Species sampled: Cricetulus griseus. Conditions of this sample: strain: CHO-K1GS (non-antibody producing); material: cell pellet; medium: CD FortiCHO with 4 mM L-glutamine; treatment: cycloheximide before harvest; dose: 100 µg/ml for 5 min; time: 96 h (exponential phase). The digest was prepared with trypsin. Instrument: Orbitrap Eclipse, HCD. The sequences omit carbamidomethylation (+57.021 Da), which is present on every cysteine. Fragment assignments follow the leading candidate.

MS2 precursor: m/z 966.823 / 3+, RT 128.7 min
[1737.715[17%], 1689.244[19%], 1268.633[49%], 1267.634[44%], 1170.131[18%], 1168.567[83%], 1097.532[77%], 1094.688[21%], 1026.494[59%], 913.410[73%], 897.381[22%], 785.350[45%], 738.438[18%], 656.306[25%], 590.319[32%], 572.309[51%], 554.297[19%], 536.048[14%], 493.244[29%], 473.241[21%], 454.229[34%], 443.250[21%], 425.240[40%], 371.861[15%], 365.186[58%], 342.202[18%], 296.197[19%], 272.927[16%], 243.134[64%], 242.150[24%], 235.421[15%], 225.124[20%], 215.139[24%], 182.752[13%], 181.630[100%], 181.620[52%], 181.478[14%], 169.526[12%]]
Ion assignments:
215.139: a2+
225.124: b2-H2O+
242.150: internal-LQ
243.134: b2+
342.202: b3+
365.186: y3+
425.240: b4-H2O+
443.250: b4+
454.229: internal-PDLQ
473.241: internal-FPDL
493.244: y4+
572.309: b5-H2O+
590.319: b5+
656.306: y5+
785.350: y6+
913.410: y7+
1026.494: y8+
1097.532: y9+
1168.567: y10+
1267.634: y11+
1268.633: y11+ isotope
Candidate peptides:
- ELVTFPDLQSLSDSVVAAIQEYQSMK, probability 99%
Elemental formula: C128H204N30O44S
Monoisotopic mass: 2897.4368 Da
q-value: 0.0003
Precursor neutral mass: 2897.447 Da